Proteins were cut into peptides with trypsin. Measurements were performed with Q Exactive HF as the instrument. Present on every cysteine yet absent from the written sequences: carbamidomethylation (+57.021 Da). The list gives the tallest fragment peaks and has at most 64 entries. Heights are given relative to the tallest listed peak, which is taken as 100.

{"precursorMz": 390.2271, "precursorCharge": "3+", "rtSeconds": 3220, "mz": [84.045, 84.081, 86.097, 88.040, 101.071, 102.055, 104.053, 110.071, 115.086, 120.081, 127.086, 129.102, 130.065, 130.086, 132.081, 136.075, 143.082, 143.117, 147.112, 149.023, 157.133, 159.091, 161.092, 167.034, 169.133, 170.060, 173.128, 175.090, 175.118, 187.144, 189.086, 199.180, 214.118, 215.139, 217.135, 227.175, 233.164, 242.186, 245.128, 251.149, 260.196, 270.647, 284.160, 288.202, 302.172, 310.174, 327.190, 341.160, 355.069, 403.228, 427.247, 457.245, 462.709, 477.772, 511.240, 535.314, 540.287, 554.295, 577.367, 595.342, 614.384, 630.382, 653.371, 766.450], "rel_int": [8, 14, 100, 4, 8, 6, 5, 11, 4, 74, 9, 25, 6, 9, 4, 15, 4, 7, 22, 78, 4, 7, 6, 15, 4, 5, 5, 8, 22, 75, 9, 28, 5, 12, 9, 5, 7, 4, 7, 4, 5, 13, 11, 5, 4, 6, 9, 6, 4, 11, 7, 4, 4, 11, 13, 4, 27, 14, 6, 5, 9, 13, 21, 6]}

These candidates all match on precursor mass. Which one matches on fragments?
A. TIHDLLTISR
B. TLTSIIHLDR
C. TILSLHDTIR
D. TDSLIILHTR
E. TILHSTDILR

It is B, TLTSIIHLDR.

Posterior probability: 99%
Fragment assignments:
  86.097 immonium L/I
  187.144 a2
  540.287 y4
  175.118 y1
  653.371 y5
  270.647 y4++
  215.139 b2
  403.228 y3
  284.160 internal-LTS-H2O
  477.772 y8++
  110.071 immonium H
  327.190 y5++
  427.247 y7++
  766.450 b7
  88.040 immonium D
  302.172 internal-LTS